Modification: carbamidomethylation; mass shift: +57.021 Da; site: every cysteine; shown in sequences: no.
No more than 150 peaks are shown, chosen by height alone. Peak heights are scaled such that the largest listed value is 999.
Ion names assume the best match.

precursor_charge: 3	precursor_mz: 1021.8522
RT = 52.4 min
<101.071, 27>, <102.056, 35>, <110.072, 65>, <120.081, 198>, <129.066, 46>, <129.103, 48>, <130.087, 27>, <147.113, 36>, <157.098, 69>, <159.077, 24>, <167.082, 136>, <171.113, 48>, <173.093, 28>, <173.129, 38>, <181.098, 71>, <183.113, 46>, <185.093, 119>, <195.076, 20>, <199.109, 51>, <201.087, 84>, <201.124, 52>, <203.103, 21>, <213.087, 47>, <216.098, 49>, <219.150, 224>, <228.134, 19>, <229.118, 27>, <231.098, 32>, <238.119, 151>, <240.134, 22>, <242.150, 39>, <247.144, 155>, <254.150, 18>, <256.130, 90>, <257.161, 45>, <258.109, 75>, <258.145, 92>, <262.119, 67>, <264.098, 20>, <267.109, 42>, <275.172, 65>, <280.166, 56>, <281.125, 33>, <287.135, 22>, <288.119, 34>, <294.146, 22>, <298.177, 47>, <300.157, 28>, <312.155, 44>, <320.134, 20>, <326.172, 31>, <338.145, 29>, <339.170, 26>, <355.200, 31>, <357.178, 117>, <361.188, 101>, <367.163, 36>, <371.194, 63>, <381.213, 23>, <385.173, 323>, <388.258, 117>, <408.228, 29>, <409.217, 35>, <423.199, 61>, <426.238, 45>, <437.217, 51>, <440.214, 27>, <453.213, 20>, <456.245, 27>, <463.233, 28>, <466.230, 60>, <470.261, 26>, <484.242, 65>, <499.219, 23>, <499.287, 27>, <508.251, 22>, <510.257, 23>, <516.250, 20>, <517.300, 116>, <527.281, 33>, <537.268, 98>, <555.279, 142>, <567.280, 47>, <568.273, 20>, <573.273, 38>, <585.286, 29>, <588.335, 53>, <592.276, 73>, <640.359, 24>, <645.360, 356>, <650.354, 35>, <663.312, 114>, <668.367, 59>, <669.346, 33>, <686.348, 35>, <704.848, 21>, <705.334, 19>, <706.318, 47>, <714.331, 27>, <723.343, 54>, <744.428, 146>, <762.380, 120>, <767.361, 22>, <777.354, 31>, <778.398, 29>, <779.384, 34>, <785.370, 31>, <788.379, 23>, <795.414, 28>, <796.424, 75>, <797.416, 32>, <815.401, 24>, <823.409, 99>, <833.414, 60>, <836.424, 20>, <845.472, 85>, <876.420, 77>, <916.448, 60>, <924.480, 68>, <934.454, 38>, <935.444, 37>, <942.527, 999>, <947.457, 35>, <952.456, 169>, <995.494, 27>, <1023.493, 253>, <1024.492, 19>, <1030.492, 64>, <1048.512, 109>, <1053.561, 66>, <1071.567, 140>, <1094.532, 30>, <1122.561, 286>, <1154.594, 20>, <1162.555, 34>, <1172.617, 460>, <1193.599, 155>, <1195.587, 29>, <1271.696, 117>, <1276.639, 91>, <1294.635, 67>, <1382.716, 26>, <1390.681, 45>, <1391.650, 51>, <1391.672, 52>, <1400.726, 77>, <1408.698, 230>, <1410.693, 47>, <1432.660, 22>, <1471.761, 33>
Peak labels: y1+ = 147.113, y2+ = 275.172, y3+ = 388.258, y4+ = 517.300, y5+ = 588.335, y6+ = 645.360, y7+ = 744.428, y8+ = 845.472, y9+ = 942.527, y10+ = 1071.567, y11+ = 1172.617, y12+ = 1271.696, y13+ = 1400.726, y14+ = 1471.761, b2+ = 247.144, b3+ = 361.188, b5+ = 573.273, b6+ = 686.348, b7+ = 823.409, b8+ = 952.456, b9+ = 1023.493, b10+ = 1122.561, b11+ = 1193.599, b12+ = 1294.635, b13+ = 1408.698, b13++ = 704.848, y1-H2O+ = 129.103, y1-NH3+ = 130.087, y2-H2O+ = 257.161, y2-NH3+ = 258.145, y4-H2O+ = 499.287, y10-H2O+ = 1053.561, y10-H2O++ = 527.281, y11-H2O+ = 1154.594, y13-H2O+ = 1382.716, b8-H2O+ = 934.454, b12-H2O+ = 1276.639, b13-H2O+ = 1390.681, b13-NH3+ = 1391.650, b15-NH3++ = 788.379, a2+ = 219.150, a7+ = 795.414, a9+ = 995.494, internal-GA = 129.066, internal-VG = 157.098, internal-SA = 159.077, internal-PS-H2O = 167.082, internal-AV = 171.113, internal-AT = 173.093, internal-VT-CO = 173.129, internal-PT-H2O = 181.098, internal-VT-H2O = 183.113, internal-PS = 185.093, internal-PT = 199.109, internal-EA = 201.087, internal-VT = 201.124, internal-TE-CO = 203.103, internal-PD = 213.087, internal-TN = 216.098, internal-VGA = 228.134, internal-DI = 229.118, internal-TE = 231.098, internal-PSA-H2O = 238.119, internal-LQ = 242.150, internal-PSA = 256.130, internal-GAE = 258.109, internal-FN = 262.119, internal-HE = 267.109, internal-PTV-H2O = 280.166, internal-ATN = 287.135, internal-SAE = 288.119, internal-PTV = 298.177, internal-EAV = 300.157, internal-HEA-H2O = 320.134, internal-PDI = 326.172, internal-HEA = 338.145, internal-PTVG = 355.200, internal-VGAE = 357.178, internal-ELQ = 371.194, internal-PSAE = 385.173, internal-PTVGA = 426.238, internal-HEAV = 437.217, internal-NPDI = 440.214, internal-PDIH = 463.233, internal-PSAEV = 484.242, internal-PTVGAE = 555.279, internal-PSAEVT = 585.286, internal-PDIHE = 592.276, internal-PDIHEA = 663.312, immonium Q = 101.071, immonium E = 102.056, immonium H = 110.072, immonium F = 120.081, b9+ isotope = 1024.492, b13-H2O+ isotope = 1391.672
Possible identities:
  VFNPDIHEAVATNPSAEVTEPTVGAELQK (0.99)
Mods: none
Formula: C134H211N35O47
Calculated mass: 3062.5197 Da
Precursor error: +4.9 ppm
Intensity explained: 80%
Cleavages seen: 25 of 28
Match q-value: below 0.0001
Source protein: Protein GrpE (grpE, A0AA87NVC7)
Observed mass: 3062.535 Da

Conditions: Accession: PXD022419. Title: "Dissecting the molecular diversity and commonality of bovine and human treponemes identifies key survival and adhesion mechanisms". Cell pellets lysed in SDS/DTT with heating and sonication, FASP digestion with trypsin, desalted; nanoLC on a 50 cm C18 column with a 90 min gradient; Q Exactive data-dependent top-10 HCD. Conditions of this sample: material: cell pellet. Protein digestion was performed with trypsin. The experiment used Q Exactive as its mass spectrometer.